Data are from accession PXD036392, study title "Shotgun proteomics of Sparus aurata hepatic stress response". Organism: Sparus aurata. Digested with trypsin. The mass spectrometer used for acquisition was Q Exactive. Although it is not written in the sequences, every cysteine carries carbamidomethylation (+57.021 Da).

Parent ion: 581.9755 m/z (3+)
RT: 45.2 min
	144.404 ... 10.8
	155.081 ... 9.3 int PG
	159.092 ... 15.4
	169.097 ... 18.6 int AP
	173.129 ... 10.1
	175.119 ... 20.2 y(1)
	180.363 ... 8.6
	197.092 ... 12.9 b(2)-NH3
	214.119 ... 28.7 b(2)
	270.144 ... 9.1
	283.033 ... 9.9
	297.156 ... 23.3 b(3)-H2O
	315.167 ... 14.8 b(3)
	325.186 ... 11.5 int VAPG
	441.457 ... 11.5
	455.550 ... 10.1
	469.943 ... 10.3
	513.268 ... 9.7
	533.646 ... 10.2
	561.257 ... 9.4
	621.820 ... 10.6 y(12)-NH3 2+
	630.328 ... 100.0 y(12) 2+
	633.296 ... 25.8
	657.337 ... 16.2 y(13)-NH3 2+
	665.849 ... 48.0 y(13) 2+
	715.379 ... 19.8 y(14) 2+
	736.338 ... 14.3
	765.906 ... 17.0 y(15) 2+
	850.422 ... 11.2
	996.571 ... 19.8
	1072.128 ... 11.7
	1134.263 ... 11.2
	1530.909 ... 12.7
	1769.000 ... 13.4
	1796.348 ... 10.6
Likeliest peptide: VNTVAPGPVSGTEGFRR (90%)
Mods: none | Theoretical neutral mass: 1742.9064 Da | Error: -1.0 ppm | Bond coverage: 5 of 16 | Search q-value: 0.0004 | From protein: Peroxisomal 2,4-dienoyl-CoA reductase [(3E)-enoyl-CoA-producing] (DECR2, A0A671WMU6) | Location: 210-226 | Protein's organism: Sparus aurata | Precursor neutral mass: 1742.905 Da